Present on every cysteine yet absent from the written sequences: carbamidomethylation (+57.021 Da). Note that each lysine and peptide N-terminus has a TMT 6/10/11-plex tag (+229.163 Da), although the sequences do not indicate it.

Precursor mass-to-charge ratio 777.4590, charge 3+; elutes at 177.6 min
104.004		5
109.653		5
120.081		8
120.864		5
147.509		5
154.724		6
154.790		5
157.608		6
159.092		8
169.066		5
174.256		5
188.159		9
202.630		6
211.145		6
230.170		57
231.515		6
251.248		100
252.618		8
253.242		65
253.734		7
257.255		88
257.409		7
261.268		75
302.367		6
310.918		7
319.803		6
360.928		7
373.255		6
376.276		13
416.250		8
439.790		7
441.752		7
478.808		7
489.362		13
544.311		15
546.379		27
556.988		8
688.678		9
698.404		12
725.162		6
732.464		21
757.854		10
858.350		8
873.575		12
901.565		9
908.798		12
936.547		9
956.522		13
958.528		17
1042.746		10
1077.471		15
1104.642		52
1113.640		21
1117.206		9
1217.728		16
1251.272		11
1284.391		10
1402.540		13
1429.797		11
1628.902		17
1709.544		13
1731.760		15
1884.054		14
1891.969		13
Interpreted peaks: 376.276 y(1), 489.362 y(2), 546.379 y(3), 732.464 y(4), 936.547 y(6), 1104.642 y(8), 1217.728 y(9), 1429.797 y(11), 416.250 b(1), 544.311 b(2), 901.565 b(3), 1113.640 b(5), 873.575 a(3), 698.404 internal-QKPD, 120.081 F immonium, 159.092 W immonium, 230.170 cleaved tag
Top hit: WQKPDLPAGFWGLK, probability 0.99
Molecular formula: C105[13C]12H175N22[15N]3O24; Calculated mass: 2329.3555 Da; Precursor error: -0.2 ppm; Share of listed intensity explained: 31%; Cleavages seen: 10 of 13; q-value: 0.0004

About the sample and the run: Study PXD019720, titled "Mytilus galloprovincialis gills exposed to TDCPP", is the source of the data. The biological material was derived from Mytilus galloprovincialis. The sample: run type: fraction series; material: gills; mixed conditions: control, solvent control (acetone) and TDCPP 10 µg/L at 7 and 28 days; extract: high pH reversed-phase peptide fraction; fraction: fraction 8. Digestion of the proteins employed trypsin. Acquired on LTQ Orbitrap Elite.